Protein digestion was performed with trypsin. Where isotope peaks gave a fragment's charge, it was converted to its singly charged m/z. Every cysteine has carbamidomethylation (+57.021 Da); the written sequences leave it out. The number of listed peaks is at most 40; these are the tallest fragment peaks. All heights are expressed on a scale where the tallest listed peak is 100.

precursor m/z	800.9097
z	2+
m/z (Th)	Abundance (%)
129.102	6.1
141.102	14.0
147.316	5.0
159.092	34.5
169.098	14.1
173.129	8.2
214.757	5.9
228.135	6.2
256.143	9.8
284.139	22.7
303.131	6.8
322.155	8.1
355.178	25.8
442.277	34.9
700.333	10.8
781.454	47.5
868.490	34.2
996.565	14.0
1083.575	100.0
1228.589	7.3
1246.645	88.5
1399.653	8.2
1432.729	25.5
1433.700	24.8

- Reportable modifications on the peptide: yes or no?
  No, none.

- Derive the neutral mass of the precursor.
  Computed: 1599.805 Da. Method: (m/z − 1.00728) × 2.

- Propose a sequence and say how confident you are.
  APWYSQSPLEPIGR
Est. probability: 99%

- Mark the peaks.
  442.277 y4, 781.454 y7, 868.490 y8, 996.565 y9, 1083.575 y10, 1246.645 y11, 1432.729 y12, 169.098 b2, 355.178 b3, 141.102 a2, 256.143 int. PW-28, 284.139 int. PW, 303.131 int. SQS, 159.092 imm W

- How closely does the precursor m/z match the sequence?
  Expected m/z 800.9095; deviation +0.2 ppm.

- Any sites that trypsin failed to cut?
  There are none.